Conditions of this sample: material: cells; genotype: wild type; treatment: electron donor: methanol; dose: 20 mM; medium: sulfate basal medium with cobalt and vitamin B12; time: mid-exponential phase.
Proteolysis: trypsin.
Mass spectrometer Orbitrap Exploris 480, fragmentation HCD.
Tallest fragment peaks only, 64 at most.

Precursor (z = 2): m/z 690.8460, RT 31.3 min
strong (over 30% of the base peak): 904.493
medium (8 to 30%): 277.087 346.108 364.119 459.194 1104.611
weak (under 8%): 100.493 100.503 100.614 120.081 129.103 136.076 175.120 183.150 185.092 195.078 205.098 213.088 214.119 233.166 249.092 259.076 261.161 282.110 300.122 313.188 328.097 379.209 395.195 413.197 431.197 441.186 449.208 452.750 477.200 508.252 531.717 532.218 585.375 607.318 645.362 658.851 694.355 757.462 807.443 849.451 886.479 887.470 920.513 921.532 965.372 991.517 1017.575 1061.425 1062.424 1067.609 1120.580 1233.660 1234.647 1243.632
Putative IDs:
1. M[+15.9949]ESIPISVEGFR (0.99)
Modified residues: oxidation on M1
Share of listed intensity explained: 79%
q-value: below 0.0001
Precursor neutral mass: 1379.677 Da
Order not shown by the fragments: G10-F11
Matched peaks: 120.081 imm. F, 175.120 y1, 205.098 internal GF, 213.088 b2-CH4SO, 249.092 a2, 259.076 b2-H2O, 277.087 b2, 300.122 b3-CH4SO, 346.108 b3-H2O, 364.119 b3, 379.209 y3, 449.208 a4, 452.750 y8++, 459.194 b4-H2O, 477.200 b4, 508.252 y4, 607.318 y5, 658.851 p-CH4SO++, 694.355 y6, 807.443 y7, 886.479 y8-H2O, 887.470 y8-NH3, 904.493 y8, 1017.575 y9, 1104.611 y10, 1233.660 y11